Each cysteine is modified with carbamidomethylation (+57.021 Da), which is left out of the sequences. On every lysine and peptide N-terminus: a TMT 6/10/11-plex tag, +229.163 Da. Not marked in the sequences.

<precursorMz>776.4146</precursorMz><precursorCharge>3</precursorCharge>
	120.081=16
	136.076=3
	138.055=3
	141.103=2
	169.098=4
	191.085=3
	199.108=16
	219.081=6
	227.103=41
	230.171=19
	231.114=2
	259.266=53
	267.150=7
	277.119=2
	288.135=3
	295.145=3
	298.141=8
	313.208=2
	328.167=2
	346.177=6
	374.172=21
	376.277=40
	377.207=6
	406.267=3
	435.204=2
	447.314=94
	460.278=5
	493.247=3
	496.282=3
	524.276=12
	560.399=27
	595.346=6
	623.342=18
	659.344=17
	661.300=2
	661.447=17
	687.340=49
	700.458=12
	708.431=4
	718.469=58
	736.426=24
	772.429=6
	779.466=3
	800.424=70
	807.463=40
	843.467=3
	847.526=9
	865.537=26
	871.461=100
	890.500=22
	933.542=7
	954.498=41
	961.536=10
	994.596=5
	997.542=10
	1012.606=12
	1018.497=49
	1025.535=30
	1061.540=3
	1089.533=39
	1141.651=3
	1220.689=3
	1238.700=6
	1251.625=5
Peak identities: y1 376.277; y2 447.314; y3 560.399; y4 661.447; y5 718.469; y6 865.537; y7 1012.606; y8 1141.651; y9 1238.700; b1 377.207; b2 524.276; b3 687.340; b4 800.424; b5 871.461; b6 1018.497; b7 1089.533; y5-H2O 700.458; y6-H2O 847.526; y7-H2O 994.596; y9-H2O 1220.689; b2-CH4SO 460.278; b3-CH4SO 623.342; b4-CH4SO 736.426; b5-CH4SO 807.463; b6-CH4SO 954.498; b7-CH4SO 1025.535; b9-CH4SO 1251.625; a2 496.282; a3 659.344; a4 772.429; a5 843.467; a7 1061.540; internal AP-CO 141.103; internal AP 169.098; internal AM[+15.9949]-CO 191.085; internal PE-CO 199.108; internal AM[+15.9949] 219.081; internal PE 227.103; internal FF-CO 267.150; internal EF 277.119; internal FF 295.145; internal APE 298.141; internal PEF 374.172; imm F 120.081; imm Y 136.076; tag ion 230.171
Sequence: M[+15.9949]FYLAM[+15.9949]APEFFGTIAK (prob. 0.99)
Molecular formula: C105[13C]8H169N19[15N]2O27S2 | Intensity explained: 87% | Bond coverage: 15 of 15 | Protein's organism: Bacillus subtilis | Observed mass: 2326.222 Da

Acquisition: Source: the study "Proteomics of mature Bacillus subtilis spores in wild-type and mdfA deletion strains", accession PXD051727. The analysed material came from Bacillus subtilis PY79. Recorded for this sample: strain: PY79; material: mature spores; extract: high pH reversed-phase peptide fraction; fraction: 7. Proteolysis was carried out with trypsin. Source instrument: Orbitrap Fusion.